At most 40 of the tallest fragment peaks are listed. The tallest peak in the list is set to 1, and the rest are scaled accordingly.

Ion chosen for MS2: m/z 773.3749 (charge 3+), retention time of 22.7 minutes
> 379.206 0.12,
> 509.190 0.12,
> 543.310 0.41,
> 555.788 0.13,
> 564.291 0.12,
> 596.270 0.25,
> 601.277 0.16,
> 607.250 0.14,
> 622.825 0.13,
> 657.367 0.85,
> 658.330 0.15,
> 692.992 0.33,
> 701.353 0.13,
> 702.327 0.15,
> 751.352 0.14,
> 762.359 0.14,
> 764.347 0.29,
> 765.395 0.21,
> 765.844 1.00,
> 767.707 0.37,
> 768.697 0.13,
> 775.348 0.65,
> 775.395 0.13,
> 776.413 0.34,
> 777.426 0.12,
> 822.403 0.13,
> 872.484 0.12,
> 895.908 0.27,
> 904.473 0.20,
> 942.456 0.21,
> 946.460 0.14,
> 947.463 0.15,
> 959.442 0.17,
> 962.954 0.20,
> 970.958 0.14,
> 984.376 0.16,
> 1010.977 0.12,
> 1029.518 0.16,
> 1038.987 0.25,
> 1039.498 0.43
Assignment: LQHGLEGHTGC[Carbamidomethyl]VNTLHFNQR
Probability: 90%
Modified residues: carbamidomethylation on C11 | Elemental formula: C98H152N34O30S | Calculated mass: 2317.1134 Da | Intensity explained: 21% | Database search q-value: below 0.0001 | From protein: DDB1- and CUL4-associated factor 8 (DCAF8, Q5TAQ9) | Location: 185-204 | Taxon: Homo sapiens | Observed mass: 2317.103 Da | Order not shown by the fragments: L1-Q2, G4-V12, T14-L15, F17-R20
Peaks accounted for: 379.206 (b3); 555.788 (y9-H2O(2+)); 564.291 (y4); 692.992 (y18(3+)); 701.353 (y5); 702.327 (b13(2+)); 767.707 (p-NH3(3+)); 942.456 (b17-H2O(2+)); 1029.518 (y8); 1038.987 (y18(2+))

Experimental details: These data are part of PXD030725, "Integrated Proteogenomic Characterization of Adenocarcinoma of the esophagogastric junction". The sample was prepared from Homo sapiens. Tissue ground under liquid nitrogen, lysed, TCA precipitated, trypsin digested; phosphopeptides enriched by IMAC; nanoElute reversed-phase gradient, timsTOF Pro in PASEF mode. The sample: material: esophagogastric junction tissue. The protein sample was treated with trypsin for digestion.